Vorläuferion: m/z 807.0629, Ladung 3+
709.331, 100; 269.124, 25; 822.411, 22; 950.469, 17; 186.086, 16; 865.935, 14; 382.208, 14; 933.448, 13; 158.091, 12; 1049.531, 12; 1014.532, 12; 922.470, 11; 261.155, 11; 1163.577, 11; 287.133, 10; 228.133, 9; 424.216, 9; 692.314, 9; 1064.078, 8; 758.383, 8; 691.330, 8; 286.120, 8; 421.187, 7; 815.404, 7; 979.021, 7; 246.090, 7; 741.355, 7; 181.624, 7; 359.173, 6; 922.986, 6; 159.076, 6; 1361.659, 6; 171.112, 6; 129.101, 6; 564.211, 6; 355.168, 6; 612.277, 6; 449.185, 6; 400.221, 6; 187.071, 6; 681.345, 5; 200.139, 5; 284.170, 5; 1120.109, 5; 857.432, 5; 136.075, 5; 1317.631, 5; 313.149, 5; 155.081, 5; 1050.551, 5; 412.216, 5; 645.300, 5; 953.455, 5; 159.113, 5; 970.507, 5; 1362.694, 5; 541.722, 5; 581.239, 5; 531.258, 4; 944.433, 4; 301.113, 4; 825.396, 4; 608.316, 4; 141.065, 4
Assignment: NATLMNIADNPTNVQLPGMYNK
Conf.: 99%
Mods: none
Calculated monoisotopic mass: 2418.1672 Da
Precursor mass error: -0.1 ppm
Explained intensity: 72%
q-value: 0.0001
Cleavage: one end was not made by the enzyme
Assignments: 261.155 -> y2 | 424.216 -> y3 | 612.277 -> y5 | 709.331 -> y6 | 355.168 -> y6++ | 822.411 -> y7 | 950.469 -> y8 | 1049.531 -> y9 | 1163.577 -> y10 | 1361.659 -> y12 | 681.345 -> y12++ | 186.086 -> b2 | 287.133 -> b3 | 400.221 -> b4 | 531.258 -> b5 | 645.300 -> b6 | 758.383 -> b7 | 944.433 -> b9 | 129.101 -> y1-H2O | 692.314 -> y6-NH3 | 933.448 -> y8-NH3 | 269.124 -> b3-H2O | 382.208 -> b4-H2O | 741.355 -> b7-NH3 | 158.091 -> a2 | 155.081 -> internal-PG | 159.076 -> internal-AD-CO | 187.071 -> internal-AD | 200.139 -> internal-NI-CO | 228.133 -> internal-NI | 246.090 -> internal-MN | 286.120 -> internal-PGM | 301.113 -> internal-ADN | 313.149 -> internal-NPT | 359.173 -> internal-LMN | 412.216 -> internal-PTNV | 449.185 -> internal-PGMY | 136.075 -> immonium Y

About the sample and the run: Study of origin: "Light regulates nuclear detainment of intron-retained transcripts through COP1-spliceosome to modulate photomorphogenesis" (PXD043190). The sample was prepared from Arabidopsis thaliana. The sample: genotype: DCS3 overexpression (HA tag); treatment: immunoprecipitation bait DCS3 (HA tag). enzyme=trypsin. Instrument: Orbitrap Fusion, HCD.